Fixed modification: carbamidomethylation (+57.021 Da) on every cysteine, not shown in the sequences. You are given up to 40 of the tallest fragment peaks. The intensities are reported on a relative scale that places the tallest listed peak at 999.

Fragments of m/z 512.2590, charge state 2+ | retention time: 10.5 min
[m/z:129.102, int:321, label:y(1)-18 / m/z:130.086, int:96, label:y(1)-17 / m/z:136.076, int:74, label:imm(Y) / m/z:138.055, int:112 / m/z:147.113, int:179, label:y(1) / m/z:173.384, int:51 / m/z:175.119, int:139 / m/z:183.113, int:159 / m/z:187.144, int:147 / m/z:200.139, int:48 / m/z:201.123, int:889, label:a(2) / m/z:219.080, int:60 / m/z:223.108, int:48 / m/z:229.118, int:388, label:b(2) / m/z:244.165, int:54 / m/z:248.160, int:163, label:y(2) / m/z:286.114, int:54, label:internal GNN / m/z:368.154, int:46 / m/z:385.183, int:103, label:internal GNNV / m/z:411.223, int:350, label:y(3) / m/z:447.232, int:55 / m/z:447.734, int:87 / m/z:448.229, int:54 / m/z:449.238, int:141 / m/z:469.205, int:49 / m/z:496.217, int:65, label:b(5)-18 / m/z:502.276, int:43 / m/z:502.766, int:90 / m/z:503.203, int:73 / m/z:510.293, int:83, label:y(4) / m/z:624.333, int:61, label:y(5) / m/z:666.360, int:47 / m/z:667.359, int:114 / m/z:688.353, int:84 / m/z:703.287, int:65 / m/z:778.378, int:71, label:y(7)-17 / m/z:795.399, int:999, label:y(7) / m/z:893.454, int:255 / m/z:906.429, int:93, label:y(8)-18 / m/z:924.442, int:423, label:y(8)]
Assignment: VEGNNVYTK
Match confidence: near certain
Elemental formula: C44H70N12O16
Monoisotopic mass: 1022.5033 Da
Precursor error: +0.2 ppm
Intensity explained: 69%
Backbone bonds with an ion: 7 of 8
Residues whose order the peaks leave open: G3-N4

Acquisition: Conditions of this sample: organism: human gut microbiota; material: fecal microbes (stool). The protease used was trypsin. The spectra come from Orbitrap Fusion, and fragmentation was by HCD.